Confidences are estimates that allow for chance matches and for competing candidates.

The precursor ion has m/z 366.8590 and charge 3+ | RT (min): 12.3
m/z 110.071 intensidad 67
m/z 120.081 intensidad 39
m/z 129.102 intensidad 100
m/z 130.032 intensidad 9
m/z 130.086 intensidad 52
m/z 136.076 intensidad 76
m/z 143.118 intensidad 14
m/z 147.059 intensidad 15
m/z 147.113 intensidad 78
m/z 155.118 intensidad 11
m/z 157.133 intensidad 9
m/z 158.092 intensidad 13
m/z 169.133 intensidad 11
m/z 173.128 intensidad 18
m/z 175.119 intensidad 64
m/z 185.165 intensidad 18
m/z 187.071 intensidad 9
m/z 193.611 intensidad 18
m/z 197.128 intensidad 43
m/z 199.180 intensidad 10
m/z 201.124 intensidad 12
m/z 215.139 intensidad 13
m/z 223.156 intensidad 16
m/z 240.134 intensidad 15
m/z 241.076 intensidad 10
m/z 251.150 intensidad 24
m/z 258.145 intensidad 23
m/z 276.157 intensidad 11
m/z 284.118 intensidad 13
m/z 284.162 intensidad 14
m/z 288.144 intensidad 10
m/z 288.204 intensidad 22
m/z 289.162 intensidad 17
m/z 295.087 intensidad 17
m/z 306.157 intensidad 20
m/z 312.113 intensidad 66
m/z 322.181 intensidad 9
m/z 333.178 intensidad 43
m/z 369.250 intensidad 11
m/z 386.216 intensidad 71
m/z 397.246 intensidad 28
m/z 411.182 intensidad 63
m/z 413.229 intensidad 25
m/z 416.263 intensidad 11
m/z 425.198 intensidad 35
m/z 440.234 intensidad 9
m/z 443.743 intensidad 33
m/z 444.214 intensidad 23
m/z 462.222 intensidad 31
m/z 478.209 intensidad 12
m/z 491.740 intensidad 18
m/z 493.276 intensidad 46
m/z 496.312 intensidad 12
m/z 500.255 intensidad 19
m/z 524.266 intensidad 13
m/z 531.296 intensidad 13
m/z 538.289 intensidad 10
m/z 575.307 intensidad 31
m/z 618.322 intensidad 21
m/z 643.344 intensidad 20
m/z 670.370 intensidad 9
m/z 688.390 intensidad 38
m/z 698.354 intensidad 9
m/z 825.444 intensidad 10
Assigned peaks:
  147.11 y(1)
  276.16 y(2)
  333.18 y(3)
  462.22 y(4)
  575.31 y(5)
  688.39 y(6)
  825.44 y(7)
  413.23 y(7)²⁺
  500.26 y(8)²⁺
  411.18 b(3)
  524.27 b(4)
  129.10 y(1)-H2O
  130.09 y(1)-NH3
  258.15 y(2)-H2O
  444.21 y(4)-H2O
  670.37 y(6)-H2O
  491.74 y(8)-NH3²⁺
  425.20 int C(pam)HL
  493.28 int HLLE
  110.07 imm(H)
Leading candidate: VC(pam)HLLEGEK (fairly high)
Modified residues: propionamide on C2
Monoisotopic mass: 1097.5539 Da
Error: +1.1 ppm
Bond coverage: 8 of 8
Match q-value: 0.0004
Protein match: Insulin receptor (INSR, P06213)
Species: Homo sapiens

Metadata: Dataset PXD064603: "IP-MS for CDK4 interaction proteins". Species sampled: Homo sapiens. Sample details: strain: HEK-293T; material: cells; genotype: Flag-CDK4 overexpression; treatment: anti-Flag immunoprecipitation; time: 48 h after transfection; extract: Flag M2-agarose pull-down, SDS-PAGE. The peptides come from proteins digested with trypsin. Fragmentation: HCD; instrument: Orbitrap Fusion Lumos.